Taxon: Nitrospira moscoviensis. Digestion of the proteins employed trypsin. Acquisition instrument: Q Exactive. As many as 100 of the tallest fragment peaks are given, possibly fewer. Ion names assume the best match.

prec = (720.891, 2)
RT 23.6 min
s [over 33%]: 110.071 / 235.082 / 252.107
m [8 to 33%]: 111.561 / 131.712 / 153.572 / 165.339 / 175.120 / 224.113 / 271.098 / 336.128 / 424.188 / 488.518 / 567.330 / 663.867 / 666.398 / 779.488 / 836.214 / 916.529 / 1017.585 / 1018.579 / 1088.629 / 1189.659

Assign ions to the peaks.
110.071 = Imm-H | 175.120 = y1 | 224.113 = a2 | 235.082 = b2-NH3 | 252.107 = b2 | 336.128 = b3-NH3 | 424.188 = b4 | 567.330 = y5 | 663.867 = y12²⁺ | 666.398 = y6 | 779.488 = y7 | 916.529 = y8 | 1017.585 = y9 | 1018.579 = y9 iso1 | 1088.629 = y10 | 1189.659 = y11

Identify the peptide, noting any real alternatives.
* NHTATHLVHAALR (confidence 0.99)

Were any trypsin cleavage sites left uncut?
No.